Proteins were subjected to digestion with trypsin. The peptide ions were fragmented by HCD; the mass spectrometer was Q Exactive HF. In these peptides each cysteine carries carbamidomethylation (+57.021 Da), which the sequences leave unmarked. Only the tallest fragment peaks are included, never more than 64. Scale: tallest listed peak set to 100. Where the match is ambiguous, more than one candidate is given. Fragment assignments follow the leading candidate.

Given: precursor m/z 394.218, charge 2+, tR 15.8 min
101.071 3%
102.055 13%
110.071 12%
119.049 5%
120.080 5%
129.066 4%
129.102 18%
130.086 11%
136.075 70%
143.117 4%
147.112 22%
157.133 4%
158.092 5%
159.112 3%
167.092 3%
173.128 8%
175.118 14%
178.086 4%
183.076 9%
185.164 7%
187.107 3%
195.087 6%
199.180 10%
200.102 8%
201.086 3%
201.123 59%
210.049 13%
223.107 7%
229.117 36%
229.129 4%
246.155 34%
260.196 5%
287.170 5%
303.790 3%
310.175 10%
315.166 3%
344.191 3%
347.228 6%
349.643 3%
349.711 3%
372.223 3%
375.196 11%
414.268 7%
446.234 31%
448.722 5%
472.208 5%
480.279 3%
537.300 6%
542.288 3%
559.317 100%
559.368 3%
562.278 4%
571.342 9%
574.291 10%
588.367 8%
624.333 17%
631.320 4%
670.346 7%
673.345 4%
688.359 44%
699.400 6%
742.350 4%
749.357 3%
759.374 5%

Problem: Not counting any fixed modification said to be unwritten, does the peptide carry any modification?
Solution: The answer is no.

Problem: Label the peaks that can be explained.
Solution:
102.06  imm(E)
158.09  y1-NH3
175.12  y1
183.08  int(AE-H2O)
201.09  int(AE)
201.12  a2
229.12  b2
229.13  y2-NH3
246.16  y2
375.20  y3
446.23  y4
559.32  y5
670.35  y6-H2O
688.36  y6

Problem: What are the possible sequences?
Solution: VELAEAR (confidence 99%)

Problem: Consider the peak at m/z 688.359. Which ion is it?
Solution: m/z 688.359 is identified as y6, representing the last 6 residues (ELAEAR), charge 1+.

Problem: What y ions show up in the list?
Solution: y1, y2, y3, y4, y5 and y6.

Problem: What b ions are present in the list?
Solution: b2.